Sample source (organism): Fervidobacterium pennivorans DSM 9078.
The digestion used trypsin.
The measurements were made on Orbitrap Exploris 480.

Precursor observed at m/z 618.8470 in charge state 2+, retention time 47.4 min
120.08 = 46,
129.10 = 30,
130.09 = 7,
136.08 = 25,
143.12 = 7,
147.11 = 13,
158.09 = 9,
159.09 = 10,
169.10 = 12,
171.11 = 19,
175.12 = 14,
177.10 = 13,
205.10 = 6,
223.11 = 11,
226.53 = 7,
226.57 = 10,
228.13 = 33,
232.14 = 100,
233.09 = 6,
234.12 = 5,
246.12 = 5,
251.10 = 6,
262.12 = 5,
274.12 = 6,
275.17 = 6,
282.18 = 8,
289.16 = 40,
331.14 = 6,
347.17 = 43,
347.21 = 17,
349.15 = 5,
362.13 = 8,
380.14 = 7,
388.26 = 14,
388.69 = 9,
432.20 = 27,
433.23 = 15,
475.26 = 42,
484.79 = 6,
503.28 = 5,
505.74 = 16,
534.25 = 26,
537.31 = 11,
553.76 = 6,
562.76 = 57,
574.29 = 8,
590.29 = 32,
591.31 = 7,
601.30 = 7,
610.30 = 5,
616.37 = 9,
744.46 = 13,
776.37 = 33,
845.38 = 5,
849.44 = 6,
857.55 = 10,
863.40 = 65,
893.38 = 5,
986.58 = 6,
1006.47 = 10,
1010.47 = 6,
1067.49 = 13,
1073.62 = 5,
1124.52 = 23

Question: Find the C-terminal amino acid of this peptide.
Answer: Lysine, K.

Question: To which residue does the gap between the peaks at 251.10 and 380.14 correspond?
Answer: gap=129.04; residue=glutamate (E); residue mass=129.04

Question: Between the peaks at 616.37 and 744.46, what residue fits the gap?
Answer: The spacing of 128.09 matches lysine (K), whose residue mass is 128.09.

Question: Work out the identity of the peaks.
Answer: 147.11 (y1), 275.17 (y3), 388.26 (y4), 616.37 (y6), 744.46 (y7), 857.55 (y8), 986.58 (y9), 1073.62 (y10), 537.31 (y10++), 251.10 (b2), 380.14 (b3), 849.44 (b7), 129.10 (y1-H2O), 130.09 (y1-NH3), 484.79 (y9-H2O++), 233.09 (b2-H2O), 362.13 (b3-H2O), 223.11 (a2), 136.08 (immonium Y)

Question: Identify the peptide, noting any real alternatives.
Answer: YSELKIDIGAK
ID confidence: 0.99
Close rivals: none

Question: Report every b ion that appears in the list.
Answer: b2, b3 and b7.

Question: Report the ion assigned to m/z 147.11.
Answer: The signal at m/z 147.11 corresponds to y1, namely the last residue (K), charge 1+.

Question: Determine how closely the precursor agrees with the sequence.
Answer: Theoretical m/z 618.8454; mass error +2.7 ppm.